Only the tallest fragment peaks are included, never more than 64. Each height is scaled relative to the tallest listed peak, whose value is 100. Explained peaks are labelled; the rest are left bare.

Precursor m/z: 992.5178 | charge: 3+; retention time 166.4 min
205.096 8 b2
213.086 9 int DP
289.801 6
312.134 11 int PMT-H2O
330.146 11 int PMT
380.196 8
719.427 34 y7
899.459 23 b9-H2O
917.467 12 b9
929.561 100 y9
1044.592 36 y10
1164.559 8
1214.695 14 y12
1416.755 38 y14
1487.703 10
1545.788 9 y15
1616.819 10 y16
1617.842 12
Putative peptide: GFAQALDTIPMTLAEN[+0.9840]SGLDPIGTLSTLK [weak, 60%]; GFAQALDTIPMTLAENSGLDPIGTLSTLK with an M+1 precursor [very weak, 25%]; anything else [very weak, 15%]
The extra dalton could be deamidation or an isotope peak.
Source protein: T-complex protein 1 subunit epsilon (CCT5, P40413); Residues: 471-499; Protein's organism: Saccharomyces cerevisiae; Precursor neutral mass: 2974.532 Da

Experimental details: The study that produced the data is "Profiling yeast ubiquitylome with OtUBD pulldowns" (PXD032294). Sample organism: Saccharomyces cerevisiae. Sample conditions: material: whole cell lysate, affinity pulldown eluate; medium: YPD; time: mid-exponential phase. Digestion: trypsin. Run on Q Exactive.